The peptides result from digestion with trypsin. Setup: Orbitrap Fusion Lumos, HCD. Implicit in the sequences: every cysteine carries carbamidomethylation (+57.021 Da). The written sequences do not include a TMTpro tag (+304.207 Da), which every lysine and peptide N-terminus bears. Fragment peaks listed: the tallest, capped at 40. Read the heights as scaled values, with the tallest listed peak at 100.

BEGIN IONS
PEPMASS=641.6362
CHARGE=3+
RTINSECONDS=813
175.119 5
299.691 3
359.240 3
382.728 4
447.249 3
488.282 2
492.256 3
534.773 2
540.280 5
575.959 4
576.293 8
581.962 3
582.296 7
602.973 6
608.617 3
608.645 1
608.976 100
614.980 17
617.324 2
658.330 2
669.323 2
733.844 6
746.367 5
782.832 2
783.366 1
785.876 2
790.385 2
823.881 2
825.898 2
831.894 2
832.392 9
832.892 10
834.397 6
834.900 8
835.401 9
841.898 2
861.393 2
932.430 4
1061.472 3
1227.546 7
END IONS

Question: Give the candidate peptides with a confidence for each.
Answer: HRPS[+79.9663]EADEEELAR
Probability correct: 99%

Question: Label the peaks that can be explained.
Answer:
175.119,y1
359.240,y3
488.282,y4
617.324,y5
746.367,y6
861.393,y7
932.430,y8
1061.472,y9
299.691,b2^2
782.832,b10^2
1227.546,y11-H3PO4
382.728,b4-H3PO4^2
447.249,b5-H3PO4^2
540.280,b7-H3PO4^2
669.323,b9-H3PO4^2
733.844,b10-H3PO4^2
790.385,b11-H3PO4^2
825.898,b12-H3PO4^2
608.976,prec-H3PO4^3

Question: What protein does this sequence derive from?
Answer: AP-3 complex subunit delta-1 (AP3D1, O14617), residues 655 to 667.